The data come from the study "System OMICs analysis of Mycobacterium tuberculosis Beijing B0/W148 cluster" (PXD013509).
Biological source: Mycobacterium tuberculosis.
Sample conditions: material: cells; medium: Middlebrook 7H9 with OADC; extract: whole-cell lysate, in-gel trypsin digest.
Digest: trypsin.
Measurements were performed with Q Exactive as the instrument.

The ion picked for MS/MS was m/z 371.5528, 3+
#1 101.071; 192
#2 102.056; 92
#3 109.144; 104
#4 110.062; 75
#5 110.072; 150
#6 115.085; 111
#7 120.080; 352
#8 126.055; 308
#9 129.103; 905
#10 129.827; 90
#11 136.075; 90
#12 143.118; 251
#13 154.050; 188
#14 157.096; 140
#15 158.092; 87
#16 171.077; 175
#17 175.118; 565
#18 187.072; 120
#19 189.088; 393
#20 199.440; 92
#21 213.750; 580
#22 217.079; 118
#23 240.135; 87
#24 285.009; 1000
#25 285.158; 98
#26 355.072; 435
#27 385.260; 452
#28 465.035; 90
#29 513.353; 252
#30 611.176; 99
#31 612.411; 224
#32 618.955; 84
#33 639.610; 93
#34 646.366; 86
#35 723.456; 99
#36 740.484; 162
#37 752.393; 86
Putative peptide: SEGVQVKPLR
Posterior probability: 99%
Mods: none | Chemical formula: C48H85N15O15 | Calculated mass: 1111.6350 Da | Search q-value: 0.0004 | Residues the ladder does not order: S1-E2, G3-V4, P8-L9
Peak assignments:
y(1)	175.118
y(3)	385.260
y(4)	513.353
y(5)	612.411
y(6)	740.484
b(2)	217.079
y(1)-NH3	158.092
y(6)-NH3	723.456
a(2)	189.088
int GVQ	285.158
imm. Q	101.071
imm. E	102.056